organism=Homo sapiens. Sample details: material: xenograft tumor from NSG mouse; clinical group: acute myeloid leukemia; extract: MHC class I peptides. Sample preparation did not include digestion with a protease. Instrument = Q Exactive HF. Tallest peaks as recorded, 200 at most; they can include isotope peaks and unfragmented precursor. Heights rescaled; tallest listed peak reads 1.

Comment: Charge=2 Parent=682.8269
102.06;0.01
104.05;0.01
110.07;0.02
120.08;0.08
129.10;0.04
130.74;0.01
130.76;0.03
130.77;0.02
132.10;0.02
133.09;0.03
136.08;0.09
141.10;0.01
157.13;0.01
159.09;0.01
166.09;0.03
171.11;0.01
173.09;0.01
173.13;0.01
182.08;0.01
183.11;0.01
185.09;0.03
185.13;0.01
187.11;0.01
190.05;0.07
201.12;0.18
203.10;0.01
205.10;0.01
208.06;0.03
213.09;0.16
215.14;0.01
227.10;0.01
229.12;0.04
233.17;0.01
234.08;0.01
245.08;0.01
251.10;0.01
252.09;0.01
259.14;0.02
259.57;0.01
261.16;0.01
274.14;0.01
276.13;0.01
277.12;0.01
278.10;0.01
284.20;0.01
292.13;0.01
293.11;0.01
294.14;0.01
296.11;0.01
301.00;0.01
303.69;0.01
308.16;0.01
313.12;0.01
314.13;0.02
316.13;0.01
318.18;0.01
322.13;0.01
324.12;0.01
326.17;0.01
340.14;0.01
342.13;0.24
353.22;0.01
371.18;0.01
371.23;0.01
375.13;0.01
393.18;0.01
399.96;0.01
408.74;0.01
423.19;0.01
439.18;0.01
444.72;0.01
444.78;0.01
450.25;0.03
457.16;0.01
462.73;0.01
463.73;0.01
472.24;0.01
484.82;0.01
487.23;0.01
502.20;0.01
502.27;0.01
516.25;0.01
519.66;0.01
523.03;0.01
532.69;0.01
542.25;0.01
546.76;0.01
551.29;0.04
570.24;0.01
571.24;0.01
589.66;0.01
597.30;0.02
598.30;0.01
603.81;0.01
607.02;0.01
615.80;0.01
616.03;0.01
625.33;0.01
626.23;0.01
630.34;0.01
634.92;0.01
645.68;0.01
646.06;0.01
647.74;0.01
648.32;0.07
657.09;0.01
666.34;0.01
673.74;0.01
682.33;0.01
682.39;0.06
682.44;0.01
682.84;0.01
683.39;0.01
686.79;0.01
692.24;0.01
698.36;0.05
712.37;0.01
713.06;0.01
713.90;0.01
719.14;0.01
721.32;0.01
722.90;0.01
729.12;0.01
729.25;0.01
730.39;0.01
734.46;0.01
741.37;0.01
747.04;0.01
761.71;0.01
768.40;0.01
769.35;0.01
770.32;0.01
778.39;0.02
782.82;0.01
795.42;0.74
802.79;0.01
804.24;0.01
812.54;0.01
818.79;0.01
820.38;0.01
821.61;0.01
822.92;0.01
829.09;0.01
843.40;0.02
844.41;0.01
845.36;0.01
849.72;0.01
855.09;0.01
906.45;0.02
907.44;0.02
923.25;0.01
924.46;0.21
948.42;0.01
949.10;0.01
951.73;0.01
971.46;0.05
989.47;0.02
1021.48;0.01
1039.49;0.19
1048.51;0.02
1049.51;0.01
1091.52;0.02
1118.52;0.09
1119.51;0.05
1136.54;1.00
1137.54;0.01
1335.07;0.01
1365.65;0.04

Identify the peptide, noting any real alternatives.
DLPDEPFTRQF
Match confidence: 0.99

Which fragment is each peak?
102.06 E immonium, 120.08 F immonium, 166.09 y1, 185.09 int PD-28, 201.12 a2, 213.09 int PD, 227.10 int EP, 229.12 b2, 245.08 int DE, 276.13 y2-18, 277.12 y2-17, 294.14 y2, 308.16 b3-18, 324.12 int PDE-18, 326.17 b3, 342.13 int PDE, 423.19 b4-18, 439.18 int PDEP, 450.25 y3, 462.73 y7(2+), 502.27 int PFTR, 542.25 a5, 551.29 y4, 570.24 b5, 571.24 b5 13C, 630.34 int PFTRQ, 698.36 y5, 778.39 y6-17, 795.42 y6, 906.45 y7-18, 924.46 y7, 1021.48 y8-18, 1039.49 y8, 1118.52 y9-18, 1119.51 y9-17, 1136.54 y9, 1137.54 y9 13C

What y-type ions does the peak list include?
y1, y2, y3, y4, y5, y6, y7, y8 and y9.

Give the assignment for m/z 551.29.
The ion y4 accounts for m/z 551.29: the last 4 residues (TRQF), charge 1+.